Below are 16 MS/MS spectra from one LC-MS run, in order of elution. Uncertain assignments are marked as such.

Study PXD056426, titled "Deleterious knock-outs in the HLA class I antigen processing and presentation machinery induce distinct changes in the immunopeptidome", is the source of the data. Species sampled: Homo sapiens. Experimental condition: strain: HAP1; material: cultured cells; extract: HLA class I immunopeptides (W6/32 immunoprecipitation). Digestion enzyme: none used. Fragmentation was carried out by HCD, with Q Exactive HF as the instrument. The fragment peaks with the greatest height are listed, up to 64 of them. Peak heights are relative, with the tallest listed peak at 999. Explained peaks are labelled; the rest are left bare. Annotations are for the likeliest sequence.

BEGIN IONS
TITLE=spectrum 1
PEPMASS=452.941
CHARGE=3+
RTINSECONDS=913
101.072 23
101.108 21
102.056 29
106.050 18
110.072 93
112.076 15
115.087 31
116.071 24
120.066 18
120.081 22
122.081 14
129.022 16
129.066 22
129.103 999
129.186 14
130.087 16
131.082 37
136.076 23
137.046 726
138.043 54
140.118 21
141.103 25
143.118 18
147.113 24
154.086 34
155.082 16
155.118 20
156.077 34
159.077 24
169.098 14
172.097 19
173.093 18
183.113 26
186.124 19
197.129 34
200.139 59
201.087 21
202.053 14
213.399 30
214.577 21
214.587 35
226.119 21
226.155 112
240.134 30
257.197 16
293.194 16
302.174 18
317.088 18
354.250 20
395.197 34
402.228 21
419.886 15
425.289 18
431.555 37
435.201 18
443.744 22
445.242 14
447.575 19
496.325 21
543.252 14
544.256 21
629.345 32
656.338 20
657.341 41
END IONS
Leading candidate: not identified

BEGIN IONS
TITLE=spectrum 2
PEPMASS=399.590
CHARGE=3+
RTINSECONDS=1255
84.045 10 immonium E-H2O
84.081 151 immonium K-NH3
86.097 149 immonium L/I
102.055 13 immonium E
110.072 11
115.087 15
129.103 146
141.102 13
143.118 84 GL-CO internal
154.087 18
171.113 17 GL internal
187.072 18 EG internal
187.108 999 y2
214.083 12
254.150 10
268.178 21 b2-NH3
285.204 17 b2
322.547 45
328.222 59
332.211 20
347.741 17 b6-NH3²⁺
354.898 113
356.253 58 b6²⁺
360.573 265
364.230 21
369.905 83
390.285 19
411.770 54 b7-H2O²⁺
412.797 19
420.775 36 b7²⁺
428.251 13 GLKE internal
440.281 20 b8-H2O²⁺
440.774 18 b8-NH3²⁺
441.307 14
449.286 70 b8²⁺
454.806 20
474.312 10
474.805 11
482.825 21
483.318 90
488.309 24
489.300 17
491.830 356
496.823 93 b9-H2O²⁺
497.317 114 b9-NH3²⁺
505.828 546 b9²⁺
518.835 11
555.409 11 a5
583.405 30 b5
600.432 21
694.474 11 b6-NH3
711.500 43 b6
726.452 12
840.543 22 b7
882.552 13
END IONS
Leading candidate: KRKGLKEGIPA, 0.95
Chemical formula: C53H97N17O14

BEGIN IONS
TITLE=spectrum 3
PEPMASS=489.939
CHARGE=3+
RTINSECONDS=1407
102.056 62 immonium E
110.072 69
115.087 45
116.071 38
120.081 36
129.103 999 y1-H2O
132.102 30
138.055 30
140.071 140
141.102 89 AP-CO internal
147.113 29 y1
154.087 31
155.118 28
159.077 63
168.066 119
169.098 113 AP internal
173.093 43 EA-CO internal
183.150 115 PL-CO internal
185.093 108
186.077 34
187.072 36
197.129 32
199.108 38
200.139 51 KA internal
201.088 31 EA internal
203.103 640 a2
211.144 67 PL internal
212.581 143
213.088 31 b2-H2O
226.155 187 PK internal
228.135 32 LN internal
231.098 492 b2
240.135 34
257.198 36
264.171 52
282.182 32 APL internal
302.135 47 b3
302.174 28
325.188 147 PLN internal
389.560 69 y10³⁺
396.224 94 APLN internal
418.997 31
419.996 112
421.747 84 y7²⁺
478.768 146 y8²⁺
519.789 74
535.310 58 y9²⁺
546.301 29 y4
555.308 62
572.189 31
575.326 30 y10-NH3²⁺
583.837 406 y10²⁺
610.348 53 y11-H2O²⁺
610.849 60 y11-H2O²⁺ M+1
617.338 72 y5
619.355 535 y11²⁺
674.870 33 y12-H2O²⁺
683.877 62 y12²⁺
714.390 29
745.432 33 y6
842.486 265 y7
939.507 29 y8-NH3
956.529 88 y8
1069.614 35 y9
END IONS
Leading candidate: TEAPLNPKANREK, 0.99
Chemical formula: C62H106N20O21

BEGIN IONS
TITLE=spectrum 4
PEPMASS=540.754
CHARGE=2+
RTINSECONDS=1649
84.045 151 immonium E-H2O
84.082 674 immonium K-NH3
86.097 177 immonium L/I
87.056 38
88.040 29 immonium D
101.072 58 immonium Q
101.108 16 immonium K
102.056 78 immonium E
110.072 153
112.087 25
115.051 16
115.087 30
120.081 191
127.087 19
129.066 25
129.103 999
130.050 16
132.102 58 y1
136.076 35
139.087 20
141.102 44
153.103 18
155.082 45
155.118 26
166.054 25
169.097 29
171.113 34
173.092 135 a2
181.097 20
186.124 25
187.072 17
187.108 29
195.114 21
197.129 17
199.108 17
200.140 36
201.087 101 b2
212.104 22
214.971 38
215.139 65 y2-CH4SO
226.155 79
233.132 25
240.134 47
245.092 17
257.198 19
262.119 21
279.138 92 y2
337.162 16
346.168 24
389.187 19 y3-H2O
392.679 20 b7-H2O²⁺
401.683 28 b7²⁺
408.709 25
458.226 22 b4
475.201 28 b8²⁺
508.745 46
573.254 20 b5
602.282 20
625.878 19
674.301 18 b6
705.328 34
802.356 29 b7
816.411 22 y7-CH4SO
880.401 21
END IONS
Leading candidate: AEKEDTQM[Oxidation]L, 0.85; or anything else, 0.15
Chemical formula: C43H73N11O19S

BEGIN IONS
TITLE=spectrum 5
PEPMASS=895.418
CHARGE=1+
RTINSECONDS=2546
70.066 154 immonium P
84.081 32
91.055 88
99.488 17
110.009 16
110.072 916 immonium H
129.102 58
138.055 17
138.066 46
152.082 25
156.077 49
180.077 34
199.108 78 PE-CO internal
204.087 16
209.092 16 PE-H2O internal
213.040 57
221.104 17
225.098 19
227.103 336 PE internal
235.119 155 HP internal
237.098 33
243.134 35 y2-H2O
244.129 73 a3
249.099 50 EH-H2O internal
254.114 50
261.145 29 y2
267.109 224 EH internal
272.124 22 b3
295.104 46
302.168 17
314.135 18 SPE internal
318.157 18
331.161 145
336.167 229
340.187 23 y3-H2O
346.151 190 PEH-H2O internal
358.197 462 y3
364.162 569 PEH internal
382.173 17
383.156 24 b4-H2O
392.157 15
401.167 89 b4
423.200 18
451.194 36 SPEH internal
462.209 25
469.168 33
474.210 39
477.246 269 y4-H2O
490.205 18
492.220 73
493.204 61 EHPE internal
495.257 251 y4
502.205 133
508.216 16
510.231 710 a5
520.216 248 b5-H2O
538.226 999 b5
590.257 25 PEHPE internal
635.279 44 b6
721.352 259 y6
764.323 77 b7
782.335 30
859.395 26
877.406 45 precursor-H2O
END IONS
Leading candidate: SSPEHPEL, 0.95
Chemical formula: C38H58N10O15

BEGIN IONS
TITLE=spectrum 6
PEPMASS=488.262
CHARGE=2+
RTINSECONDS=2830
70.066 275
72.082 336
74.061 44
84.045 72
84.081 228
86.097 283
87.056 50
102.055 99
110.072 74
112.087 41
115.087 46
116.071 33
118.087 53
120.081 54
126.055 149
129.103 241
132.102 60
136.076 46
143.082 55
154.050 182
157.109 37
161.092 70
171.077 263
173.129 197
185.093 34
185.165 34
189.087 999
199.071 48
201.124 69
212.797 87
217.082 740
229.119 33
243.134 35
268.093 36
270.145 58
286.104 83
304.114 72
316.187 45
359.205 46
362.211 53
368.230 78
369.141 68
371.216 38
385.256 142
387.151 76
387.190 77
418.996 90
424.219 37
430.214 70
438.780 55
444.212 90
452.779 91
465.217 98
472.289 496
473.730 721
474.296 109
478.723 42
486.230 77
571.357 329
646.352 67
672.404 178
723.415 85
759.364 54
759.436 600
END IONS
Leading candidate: no reliable match

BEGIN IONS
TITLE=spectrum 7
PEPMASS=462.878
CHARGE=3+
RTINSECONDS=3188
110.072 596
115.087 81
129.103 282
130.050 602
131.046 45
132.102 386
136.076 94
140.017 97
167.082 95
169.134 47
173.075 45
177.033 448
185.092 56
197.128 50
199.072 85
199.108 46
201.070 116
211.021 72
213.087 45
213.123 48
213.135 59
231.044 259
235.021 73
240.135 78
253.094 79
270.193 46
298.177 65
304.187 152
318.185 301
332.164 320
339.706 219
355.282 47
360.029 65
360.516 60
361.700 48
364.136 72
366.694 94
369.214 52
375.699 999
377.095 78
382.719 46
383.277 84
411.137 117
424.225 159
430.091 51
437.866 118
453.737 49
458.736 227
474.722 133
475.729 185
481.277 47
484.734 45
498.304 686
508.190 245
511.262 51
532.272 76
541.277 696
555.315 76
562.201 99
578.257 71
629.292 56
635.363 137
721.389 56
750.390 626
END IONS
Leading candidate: no reliable match

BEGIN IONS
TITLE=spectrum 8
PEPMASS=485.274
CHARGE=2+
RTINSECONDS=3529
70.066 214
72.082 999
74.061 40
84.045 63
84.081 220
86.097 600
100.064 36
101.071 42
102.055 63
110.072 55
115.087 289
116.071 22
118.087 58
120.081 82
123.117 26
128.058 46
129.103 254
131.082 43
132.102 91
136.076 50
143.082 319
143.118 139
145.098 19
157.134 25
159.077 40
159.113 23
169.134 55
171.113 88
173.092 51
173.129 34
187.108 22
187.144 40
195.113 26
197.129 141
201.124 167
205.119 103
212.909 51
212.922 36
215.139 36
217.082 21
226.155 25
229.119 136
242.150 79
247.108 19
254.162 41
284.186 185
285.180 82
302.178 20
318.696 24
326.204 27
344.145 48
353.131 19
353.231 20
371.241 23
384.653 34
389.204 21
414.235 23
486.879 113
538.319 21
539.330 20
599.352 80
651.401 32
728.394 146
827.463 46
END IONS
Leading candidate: no reliable match

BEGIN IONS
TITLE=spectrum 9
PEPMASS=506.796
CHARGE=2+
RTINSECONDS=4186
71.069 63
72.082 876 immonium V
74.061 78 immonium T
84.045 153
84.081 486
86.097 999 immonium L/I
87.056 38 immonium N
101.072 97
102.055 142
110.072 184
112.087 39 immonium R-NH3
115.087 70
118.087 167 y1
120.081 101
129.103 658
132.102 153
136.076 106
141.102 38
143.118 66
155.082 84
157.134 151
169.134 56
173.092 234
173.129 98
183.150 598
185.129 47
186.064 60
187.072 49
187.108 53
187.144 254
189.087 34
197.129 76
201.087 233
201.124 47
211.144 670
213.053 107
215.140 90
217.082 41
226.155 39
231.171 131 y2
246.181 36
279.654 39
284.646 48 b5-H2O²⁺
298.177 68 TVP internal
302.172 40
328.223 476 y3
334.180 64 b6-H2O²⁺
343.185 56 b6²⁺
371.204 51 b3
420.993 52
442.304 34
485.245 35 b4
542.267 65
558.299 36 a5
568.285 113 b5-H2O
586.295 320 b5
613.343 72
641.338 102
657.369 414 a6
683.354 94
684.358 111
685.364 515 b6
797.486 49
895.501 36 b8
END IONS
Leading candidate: RVDNTVPLV, 0.95
Chemical formula: C44H77N13O14

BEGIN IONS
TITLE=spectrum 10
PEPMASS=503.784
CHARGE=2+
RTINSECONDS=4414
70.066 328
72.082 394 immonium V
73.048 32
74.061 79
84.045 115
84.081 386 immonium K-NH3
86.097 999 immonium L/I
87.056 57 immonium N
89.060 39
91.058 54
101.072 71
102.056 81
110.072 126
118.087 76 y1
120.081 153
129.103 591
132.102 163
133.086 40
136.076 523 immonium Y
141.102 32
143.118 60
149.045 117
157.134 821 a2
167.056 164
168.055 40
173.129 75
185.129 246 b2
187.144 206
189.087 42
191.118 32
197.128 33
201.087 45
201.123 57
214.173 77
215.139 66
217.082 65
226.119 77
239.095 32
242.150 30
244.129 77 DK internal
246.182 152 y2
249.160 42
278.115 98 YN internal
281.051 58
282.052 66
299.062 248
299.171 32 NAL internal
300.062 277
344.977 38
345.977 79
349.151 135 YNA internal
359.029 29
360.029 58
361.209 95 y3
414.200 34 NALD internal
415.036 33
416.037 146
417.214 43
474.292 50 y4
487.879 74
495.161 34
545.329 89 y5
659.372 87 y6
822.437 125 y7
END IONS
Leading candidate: ALYNALDKV, 0.99
Chemical formula: C46H75N11O14

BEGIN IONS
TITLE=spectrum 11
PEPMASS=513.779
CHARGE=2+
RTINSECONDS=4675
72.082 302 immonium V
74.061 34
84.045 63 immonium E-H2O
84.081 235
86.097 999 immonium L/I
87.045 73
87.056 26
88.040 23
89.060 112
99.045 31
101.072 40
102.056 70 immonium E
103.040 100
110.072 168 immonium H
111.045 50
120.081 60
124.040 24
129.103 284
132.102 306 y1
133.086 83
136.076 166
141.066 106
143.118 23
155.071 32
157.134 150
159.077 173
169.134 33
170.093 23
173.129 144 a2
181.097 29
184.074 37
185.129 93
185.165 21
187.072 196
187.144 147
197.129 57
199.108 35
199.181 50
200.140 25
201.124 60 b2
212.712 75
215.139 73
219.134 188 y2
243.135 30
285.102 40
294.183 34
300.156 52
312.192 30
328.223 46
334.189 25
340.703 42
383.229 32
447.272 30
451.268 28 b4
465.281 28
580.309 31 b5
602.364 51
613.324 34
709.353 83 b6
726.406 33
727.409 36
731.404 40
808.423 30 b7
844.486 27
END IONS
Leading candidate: SLLHEEVSL, 0.90
Chemical formula: C45H75N11O16

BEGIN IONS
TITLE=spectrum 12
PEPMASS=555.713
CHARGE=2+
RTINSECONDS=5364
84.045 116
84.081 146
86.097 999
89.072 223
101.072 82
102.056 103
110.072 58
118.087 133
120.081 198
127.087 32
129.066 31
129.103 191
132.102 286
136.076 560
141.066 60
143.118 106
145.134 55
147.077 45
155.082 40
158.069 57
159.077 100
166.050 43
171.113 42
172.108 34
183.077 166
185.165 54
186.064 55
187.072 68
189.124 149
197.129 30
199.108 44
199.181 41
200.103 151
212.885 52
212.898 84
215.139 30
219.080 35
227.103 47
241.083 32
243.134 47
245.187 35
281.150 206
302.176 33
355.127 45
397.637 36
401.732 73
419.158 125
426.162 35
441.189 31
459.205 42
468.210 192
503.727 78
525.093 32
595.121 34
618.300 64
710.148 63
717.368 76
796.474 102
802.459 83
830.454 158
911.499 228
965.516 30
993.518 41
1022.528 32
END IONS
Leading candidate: unidentified

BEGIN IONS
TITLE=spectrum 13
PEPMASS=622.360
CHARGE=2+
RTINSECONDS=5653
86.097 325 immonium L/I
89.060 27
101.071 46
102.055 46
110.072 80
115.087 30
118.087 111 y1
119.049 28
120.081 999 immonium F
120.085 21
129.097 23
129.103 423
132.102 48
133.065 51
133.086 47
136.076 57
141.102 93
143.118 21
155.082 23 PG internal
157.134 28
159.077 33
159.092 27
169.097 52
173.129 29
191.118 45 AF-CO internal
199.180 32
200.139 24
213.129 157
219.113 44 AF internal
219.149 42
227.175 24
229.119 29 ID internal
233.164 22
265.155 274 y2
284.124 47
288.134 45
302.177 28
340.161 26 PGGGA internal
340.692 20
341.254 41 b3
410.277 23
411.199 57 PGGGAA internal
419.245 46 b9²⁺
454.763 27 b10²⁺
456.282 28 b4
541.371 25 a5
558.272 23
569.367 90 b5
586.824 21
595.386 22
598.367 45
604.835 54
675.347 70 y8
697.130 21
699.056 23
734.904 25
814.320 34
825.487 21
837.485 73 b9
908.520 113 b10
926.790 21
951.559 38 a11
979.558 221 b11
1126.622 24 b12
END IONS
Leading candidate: KVIDLPGGGAAFV, 0.95
Chemical formula: C58H94N14O16

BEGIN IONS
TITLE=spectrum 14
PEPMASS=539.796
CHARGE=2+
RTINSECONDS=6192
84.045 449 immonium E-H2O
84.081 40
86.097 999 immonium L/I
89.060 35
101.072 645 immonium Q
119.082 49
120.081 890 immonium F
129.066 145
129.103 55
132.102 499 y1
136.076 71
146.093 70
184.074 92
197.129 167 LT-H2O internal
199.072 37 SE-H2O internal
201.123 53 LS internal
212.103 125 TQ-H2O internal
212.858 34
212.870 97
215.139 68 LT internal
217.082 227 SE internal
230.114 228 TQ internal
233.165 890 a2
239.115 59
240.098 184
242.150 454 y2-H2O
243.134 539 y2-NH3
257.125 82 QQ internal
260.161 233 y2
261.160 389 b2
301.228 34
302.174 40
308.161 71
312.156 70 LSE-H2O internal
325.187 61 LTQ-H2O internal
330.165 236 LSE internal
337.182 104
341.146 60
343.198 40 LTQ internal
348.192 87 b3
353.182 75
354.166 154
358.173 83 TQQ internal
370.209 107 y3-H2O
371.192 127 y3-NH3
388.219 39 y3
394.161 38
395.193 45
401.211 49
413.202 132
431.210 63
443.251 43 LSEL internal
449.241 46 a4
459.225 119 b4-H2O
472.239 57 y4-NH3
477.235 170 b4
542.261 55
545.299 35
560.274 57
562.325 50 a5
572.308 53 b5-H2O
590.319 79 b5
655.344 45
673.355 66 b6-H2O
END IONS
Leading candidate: FLSELTQQL, 0.99
Chemical formula: C49H79N11O16

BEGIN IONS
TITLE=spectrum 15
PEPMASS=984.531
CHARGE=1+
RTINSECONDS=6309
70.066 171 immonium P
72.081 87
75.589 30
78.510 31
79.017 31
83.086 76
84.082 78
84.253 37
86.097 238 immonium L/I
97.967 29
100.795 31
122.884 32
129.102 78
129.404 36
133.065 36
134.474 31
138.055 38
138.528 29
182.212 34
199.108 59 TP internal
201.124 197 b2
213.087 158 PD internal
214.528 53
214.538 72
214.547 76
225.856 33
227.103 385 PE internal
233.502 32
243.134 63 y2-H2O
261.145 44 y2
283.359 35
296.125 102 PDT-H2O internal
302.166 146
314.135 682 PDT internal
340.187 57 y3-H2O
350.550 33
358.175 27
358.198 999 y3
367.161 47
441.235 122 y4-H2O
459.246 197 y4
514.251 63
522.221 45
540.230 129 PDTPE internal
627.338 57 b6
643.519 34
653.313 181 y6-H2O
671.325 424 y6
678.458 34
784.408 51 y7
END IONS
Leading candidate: SLIPDTPEI, 0.95
Chemical formula: C44H73N9O16

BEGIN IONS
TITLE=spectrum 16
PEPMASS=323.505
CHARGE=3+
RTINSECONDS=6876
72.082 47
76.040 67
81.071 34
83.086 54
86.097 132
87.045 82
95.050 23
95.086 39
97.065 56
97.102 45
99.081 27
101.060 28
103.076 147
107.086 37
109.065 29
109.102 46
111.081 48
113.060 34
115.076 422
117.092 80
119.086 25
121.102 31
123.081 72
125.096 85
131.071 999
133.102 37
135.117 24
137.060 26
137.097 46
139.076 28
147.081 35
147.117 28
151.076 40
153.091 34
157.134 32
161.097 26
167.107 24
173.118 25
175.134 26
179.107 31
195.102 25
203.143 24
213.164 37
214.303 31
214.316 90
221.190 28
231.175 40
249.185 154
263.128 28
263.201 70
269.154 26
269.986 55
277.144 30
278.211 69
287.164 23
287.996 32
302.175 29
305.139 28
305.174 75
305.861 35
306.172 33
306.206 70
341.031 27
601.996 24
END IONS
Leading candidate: unassigned